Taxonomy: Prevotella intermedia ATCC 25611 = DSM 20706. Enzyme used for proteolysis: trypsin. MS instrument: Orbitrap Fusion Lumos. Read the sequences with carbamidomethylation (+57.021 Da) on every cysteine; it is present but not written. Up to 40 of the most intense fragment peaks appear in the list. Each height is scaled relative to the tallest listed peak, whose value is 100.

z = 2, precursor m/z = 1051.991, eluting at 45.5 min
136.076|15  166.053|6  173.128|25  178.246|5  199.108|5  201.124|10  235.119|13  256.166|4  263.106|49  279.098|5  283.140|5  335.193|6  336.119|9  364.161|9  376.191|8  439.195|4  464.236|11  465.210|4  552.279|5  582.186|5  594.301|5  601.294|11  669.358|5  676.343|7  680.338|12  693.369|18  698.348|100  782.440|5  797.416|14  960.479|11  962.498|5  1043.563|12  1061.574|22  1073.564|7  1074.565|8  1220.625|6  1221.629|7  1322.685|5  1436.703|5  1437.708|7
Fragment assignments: [(335.193, "y3 +TSK"), (464.236, "y4 +E"), (601.294, "y5 +H"), (698.348, "y6 +P"), (797.416, "y7 +V"), (960.479, "y8 +Y"), (1073.564, "y9 +L"), (1220.625, "y10 +F"), (1436.703, "y12 +DT"), (201.124, "b2 +SI"), (680.338, "y6-H2O"), (173.128, "a2"), (235.119, "internal PH"), (279.098, "internal YD"), (336.119, "internal YDG"), (364.161, "internal PHE"), (465.210, "internal PHET"), (136.076, "imm. Y"), (1074.565, "y9+i"), (1221.629, "y10+i"), (1437.708, "y12+i")]
Best hit: SIYDGMDTFLYVPHETSK
Assignment confidence: 0.99
Intensity explained: 62% | From protein: Na(+)-translocating NADH-quinone reductase subunit B (nqrB, A0A2M8TRG6) | Order not shown by the fragments: S1-I2, Y3-M6, D7-T8, T16-K18